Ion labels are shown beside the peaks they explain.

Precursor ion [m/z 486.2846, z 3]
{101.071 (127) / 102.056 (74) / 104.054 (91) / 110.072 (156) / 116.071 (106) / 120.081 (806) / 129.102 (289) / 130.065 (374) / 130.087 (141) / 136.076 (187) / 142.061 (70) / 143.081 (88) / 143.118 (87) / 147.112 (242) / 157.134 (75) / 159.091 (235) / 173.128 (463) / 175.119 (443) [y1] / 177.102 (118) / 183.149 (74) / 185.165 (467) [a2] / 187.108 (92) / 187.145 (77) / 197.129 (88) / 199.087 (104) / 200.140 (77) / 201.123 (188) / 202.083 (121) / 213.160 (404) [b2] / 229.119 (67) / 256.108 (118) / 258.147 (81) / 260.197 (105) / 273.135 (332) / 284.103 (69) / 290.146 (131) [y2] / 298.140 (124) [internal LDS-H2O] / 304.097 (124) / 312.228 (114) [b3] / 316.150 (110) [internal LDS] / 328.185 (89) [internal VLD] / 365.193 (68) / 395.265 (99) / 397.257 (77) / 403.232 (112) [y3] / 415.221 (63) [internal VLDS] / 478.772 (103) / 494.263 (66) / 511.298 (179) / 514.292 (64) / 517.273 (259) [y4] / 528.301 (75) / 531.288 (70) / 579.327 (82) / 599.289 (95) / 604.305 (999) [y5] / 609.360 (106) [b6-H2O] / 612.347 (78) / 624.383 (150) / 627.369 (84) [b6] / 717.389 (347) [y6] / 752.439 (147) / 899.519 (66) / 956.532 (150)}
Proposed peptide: IVVLDSLISNIDR
Chance of being right: 0.99
Formula: C64H113N17O21
Theoretical neutral mass: 1455.8297 Da
Precursor mass error: +1.6 ppm
Share of listed intensity explained: 35%
Bond coverage: 9 of 12
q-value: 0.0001
Order taken from the database: I1-V2, L4-S6
Another precursor seems to contribute: NWSLGFQINHIK (3+, m/z 486.26): 147.112 y1, 260.197 y2, 397.257 y3, 511.298 y4, 624.383 y5, 752.439 y6, 956.532 y8

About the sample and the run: Source species: Maribacter sp. MAR_2009_72. Recorded for this sample: strain: MAR_2009_72 (DSM 29384); material: cells; medium: HaHa_100V with 0.3 g/L casamino acids; treatment: galactose; dose: 2 g/L; time: harvest at OD600 0.25. The digest was prepared with trypsin. Instrument: Q Exactive HF (fragmentation by HCD).